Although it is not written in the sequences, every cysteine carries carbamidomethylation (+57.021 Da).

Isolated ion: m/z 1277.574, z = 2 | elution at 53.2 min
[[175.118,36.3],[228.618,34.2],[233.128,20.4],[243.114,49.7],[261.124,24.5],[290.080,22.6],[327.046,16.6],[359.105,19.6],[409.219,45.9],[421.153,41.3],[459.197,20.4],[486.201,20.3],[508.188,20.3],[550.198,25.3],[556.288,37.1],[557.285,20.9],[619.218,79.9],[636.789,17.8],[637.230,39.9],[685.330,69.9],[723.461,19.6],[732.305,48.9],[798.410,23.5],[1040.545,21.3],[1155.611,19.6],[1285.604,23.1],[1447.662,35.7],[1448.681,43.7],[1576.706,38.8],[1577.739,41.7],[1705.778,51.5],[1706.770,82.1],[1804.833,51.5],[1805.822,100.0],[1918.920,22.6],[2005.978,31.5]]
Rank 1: [Acetyl]-FACESIVEEYEDELIEFFSR (probable)
PTMs: acetylation on the N-terminus
Theoretical neutral mass: 2553.1257 Da
From protein: Protein canopy homolog 2 (CNPY2, Q9Y2B0)
Location: 135-154
Taxon: Homo sapiens
Observed mass: 2553.133 Da
Order not fixed by the main ion series: F1-A2, Y10-D12, E13-L14, F18-S19
What each peak is: 175.118 (y1) | 409.219 (y3) | 556.288 (y4) | 685.330 (y5) | 798.410 (y6) | 1040.545 (y8) | 1447.662 (y11) | 1576.706 (y12) | 1705.778 (y13) | 1804.833 (y14) | 261.124 (b2) | 421.153 (b3) | 550.198 (b4) | 637.230 (b5) | 243.114 (b2-H2O) | 619.218 (b5-H2O) | 732.305 (b6-H2O) | 233.128 (a2) | 290.080 (internal CE) | 1706.770 (y13 13C) | 1805.822 (y14 13C)

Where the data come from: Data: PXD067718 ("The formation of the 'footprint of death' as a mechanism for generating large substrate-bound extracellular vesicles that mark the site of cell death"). Taxonomy: Homo sapiens. The digestion used trypsin. Fragmentation was carried out by HCD, with Orbitrap Eclipse as the instrument.